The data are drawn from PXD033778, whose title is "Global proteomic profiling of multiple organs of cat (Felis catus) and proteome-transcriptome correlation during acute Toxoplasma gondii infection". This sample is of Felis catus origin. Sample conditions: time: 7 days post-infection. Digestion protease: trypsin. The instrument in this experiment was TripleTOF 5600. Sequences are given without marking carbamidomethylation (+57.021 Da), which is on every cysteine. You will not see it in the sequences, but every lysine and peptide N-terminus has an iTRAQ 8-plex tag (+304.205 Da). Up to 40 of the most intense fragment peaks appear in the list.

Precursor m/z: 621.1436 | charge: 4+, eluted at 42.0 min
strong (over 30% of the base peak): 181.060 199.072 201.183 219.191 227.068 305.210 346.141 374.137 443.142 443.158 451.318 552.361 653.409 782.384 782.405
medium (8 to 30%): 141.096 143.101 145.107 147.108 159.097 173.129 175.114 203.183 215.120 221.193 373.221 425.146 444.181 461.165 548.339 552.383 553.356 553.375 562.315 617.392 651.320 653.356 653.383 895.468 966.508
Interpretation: GFIGKGKDITTK - 0.90
Elemental formula: C85[13C]28H193N27[15N]4O29
Monoisotopic mass: 2480.5401 Da
Error: +2.1 ppm
Explained intensity: 18%
Bond coverage: 3 of 11
Protein match: Serine/threonine-protein kinase RIO3 (RIOK3, A0ABI7WDU1)
Residues: 168-179
Organism: Felis catus
Observed mass: 2480.545 Da
Assignments: {"305.210": "tag ion", "451.318": "y1", "552.361": "y2", "653.409": "y3"}